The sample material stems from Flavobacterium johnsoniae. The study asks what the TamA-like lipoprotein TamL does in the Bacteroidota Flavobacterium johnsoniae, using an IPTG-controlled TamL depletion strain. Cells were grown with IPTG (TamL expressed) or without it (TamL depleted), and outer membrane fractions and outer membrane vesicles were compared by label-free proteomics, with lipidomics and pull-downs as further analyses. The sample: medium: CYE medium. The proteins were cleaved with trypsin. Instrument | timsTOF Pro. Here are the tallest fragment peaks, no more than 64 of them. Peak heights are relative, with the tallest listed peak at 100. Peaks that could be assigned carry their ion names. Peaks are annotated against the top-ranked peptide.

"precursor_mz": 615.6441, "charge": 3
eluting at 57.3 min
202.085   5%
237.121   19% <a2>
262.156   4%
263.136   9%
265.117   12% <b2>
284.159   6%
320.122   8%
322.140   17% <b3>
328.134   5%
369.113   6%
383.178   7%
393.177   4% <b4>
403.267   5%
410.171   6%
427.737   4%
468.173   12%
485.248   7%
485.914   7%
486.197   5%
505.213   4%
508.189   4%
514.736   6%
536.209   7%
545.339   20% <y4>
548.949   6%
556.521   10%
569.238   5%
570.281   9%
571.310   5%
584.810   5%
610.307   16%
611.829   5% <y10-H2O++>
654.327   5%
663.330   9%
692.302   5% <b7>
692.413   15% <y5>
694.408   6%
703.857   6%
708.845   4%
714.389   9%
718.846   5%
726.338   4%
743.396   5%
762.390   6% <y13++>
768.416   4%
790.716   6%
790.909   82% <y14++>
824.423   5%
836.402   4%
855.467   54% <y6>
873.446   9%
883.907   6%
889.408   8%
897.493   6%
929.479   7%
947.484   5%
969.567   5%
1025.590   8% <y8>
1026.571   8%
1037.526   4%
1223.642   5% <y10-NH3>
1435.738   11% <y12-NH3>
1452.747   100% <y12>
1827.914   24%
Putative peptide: TYGAPDSQGIYFELRK [0.99]
PTMs: none | Elemental formula: C84H125N21O26 | Mass error: +0.0 ppm | Share of listed intensity explained: 52% | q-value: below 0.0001 | Neutral mass: 1843.910 Da | Order not fixed by the main ion series: T1-Y2, P5-S7, G9-I10, E13-K16